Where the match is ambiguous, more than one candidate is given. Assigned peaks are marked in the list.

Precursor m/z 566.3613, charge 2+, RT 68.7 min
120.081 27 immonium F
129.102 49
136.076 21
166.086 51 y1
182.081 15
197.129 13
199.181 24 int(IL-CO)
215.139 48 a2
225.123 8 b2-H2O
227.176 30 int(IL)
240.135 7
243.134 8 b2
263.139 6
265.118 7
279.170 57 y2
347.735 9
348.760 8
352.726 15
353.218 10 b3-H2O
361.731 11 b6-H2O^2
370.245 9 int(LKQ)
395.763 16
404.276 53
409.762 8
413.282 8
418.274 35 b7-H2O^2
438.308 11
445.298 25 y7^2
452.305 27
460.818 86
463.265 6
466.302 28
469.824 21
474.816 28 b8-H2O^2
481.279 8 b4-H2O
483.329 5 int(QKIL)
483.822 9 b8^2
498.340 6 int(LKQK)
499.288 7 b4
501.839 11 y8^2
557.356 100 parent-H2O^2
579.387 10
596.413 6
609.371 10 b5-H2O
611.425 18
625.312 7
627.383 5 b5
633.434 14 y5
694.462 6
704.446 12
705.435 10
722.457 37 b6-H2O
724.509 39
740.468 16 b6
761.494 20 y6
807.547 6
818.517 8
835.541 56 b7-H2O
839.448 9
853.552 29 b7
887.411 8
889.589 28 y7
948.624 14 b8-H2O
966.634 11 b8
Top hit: ELKQKILLF [0.99]
PTMs: none | Calculated monoisotopic mass: 1130.7063 Da | Precursor mass error: +1.5 ppm | Explained intensity: 58% | Bonds covered: 8 of 8 | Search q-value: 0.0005 | Source protein: Golgin subfamily A member 4 (GOLGA4, Q13439) | Residues: 1075-1083 | Protein's organism: Homo sapiens | Neutral mass: 1130.708 Da

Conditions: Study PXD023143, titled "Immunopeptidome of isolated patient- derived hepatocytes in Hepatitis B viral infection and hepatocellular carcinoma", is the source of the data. Sample origin: Homo sapiens. Recorded for this sample: extract: HLA-I bound peptides (immunoprecipitation). The peptides were not produced by a protease digestion step. Acquisition details: instrument Orbitrap Fusion Lumos, fragmentation HCD.